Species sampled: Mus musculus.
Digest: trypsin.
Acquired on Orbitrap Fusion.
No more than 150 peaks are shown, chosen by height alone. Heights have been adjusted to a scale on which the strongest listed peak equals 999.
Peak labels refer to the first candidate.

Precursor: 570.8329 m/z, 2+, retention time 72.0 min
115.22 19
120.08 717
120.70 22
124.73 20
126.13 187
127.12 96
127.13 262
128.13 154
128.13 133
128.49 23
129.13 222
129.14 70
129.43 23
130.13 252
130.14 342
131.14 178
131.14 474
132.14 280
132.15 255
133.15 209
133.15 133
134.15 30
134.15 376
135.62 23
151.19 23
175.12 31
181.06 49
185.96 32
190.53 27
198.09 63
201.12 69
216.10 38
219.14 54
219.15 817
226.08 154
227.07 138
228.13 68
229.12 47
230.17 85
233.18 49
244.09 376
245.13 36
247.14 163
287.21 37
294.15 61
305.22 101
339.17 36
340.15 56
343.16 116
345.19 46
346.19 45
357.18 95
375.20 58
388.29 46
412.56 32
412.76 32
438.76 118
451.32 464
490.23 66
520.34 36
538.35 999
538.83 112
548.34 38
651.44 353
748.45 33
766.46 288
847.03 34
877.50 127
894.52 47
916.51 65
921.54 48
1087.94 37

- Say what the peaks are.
  * 451.32 = y1
* 538.35 = y2
* 651.44 = y3
* 766.46 = y4
* 894.52 = y5
* 247.14 = b2
* 375.20 = b3
* 490.23 = b4
* 520.34 = y2-H2O
* 748.45 = y4-H2O
* 877.50 = y5-NH3
* 438.76 = y5-H2O^2
* 219.15 = a2
* 201.12 = internal LS
* 216.10 = internal QD-CO
* 228.13 = internal VQ
* 229.12 = internal DL
* 244.09 = internal QD
* 343.16 = internal VQD
* 357.18 = internal QDL
* 120.08 = imm(F)
* 305.22 = intact tag
* 126.13 = reporter ion
* 127.12 = reporter ion
* 127.13 = reporter ion
* 128.13 = reporter ion
* 128.13 = reporter ion
* 129.13 = reporter ion
* 129.14 = reporter ion
* 130.13 = reporter ion
* 130.14 = reporter ion
* 131.14 = reporter ion
* 131.14 = reporter ion
* 132.14 = reporter ion
* 132.15 = reporter ion
* 133.15 = reporter ion
* 133.15 = reporter ion
* 134.15 = reporter ion
* 134.15 = reporter ion

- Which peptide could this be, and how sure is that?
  {"FVQDLSK[TMTpro]": "very strong"}